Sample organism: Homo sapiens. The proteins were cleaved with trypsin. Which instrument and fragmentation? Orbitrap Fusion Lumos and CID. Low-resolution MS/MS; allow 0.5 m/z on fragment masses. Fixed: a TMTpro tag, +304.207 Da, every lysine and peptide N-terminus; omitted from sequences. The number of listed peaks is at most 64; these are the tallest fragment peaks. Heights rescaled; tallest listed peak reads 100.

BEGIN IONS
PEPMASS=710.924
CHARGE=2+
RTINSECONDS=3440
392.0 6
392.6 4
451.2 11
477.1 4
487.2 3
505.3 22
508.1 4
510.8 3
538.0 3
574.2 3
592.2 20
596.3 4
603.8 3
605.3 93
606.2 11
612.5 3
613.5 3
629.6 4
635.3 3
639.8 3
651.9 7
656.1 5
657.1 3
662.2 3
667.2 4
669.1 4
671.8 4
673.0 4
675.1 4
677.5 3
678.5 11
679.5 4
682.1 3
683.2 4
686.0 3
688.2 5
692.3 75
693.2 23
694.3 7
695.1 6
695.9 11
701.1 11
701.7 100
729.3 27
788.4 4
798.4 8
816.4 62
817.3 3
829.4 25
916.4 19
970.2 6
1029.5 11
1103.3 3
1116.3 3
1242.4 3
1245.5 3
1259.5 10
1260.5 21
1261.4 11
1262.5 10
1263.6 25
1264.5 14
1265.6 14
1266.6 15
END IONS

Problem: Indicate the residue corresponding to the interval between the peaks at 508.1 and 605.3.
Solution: Subtraction gives 97.2, which matches the residue mass of proline (P) (97.1).

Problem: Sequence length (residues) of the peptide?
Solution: Its length is 8 residues.

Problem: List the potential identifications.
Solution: SLSHSPGK [near certain, 99%]

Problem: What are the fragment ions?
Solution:
701.7	prec-H2O²⁺
605.3	y3
692.3	y4
816.4	b5
729.3	b4
829.4	y5
693.2	y4 M+1
505.3	b2
592.2	b3
916.4	y6
451.2	y1
606.2	y3 M+1
1029.5	y7
798.4	b5-H2O
508.1	y2
487.2	b2-H2O
817.3	b5 M+1
574.2	b3-H2O

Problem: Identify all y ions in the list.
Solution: y1, y2, y3, y4, y5, y6 and y7.

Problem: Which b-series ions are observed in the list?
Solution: b2, b3, b4 and b5.

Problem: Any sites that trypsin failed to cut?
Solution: Zero.

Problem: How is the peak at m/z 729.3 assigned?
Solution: The ion b4 accounts for m/z 729.3: the first 4 residues (SLSH), charge 1+.